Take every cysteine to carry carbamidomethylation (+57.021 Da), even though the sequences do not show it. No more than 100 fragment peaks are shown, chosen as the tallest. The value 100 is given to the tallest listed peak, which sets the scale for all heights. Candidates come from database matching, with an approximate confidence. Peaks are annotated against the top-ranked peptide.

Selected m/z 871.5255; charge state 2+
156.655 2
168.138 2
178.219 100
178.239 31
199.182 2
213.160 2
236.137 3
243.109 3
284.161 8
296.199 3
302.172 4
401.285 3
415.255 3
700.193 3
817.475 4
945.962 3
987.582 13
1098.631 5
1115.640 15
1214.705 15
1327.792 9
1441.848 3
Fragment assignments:
284.161  b3-H2O
302.172  b3
401.285  y3
415.255  b4
817.475  y7
987.582  y9
1115.640  y10
1214.705  y11
1327.792  y12
Sequences that fit:
1. TSLLLVQGISTLDILR (90%)
Modified residues: none
Elemental formula: C78H140N20O24
Calculated mass: 1741.0349 Da
Matched intensity: 32%
Bonds covered: 7 of 15
Observed mass: 1741.036 Da
Order not fixed by the main ion series: T1-L3, G8-I9, S10-D13, I14-R16

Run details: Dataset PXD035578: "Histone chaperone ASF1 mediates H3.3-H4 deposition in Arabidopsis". Sample source (organism): Arabidopsis thaliana. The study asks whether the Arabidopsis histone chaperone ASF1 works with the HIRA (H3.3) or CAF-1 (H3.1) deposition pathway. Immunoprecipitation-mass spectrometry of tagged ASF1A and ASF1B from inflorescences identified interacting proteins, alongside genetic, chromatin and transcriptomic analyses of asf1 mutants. Experimental condition: strain: Col-0; method: IP-MS, 140 min gradient, Orbitrap. The enzyme used for digestion was trypsin. Fragmentation | HCD.